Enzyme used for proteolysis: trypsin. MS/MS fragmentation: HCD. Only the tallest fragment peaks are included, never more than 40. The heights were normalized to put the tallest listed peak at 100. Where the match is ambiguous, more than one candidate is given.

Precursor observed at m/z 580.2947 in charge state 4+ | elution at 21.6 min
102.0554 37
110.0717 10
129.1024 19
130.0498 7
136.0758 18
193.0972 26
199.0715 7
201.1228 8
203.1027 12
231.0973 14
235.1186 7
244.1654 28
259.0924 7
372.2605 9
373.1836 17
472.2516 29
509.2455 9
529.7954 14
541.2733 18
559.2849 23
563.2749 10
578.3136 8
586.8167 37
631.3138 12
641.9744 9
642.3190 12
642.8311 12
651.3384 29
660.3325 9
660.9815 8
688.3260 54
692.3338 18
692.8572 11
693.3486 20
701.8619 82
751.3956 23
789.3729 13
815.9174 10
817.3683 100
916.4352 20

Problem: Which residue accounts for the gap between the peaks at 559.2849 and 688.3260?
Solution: Peak-to-peak difference 129.0411; matches glutamate (E), residue mass 129.0426.

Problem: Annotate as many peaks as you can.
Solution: 244.1654 [y2 +PK], 372.2605 [y3 +K], 529.7954 [y10^2], 586.8167 [y11^2 +N], 651.3384 [y12^2 +E], 701.8619 [y13^2 +T], 751.3956 [y14^2 +V], 815.9174 [y15^2 +E], 373.1836 [b3 +RSE], 472.2516 [b4 +V], 559.2849 [b5 +S], 688.3260 [b6 +E], 817.3683 [b7 +E], 916.4352 [b8 +V], 509.2455 [b9^2 +T], 692.3338 [b19^3], 129.1024 [y1-18], 642.8311 [y12-17^2], 692.8572 [y13-18^2], 693.3486 [y13-17^2], 541.2733 [b5-18], 660.3325 [a6], 789.3729 [a7], 201.1228 [int VT], 203.1027 [int TE-28], 231.0973 [int TE], 259.0924 [int EE], 102.0554 [E immonium]

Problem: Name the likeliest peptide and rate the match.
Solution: RSEVSEEVTENGTEEAAKKPK
Match confidence: 0.99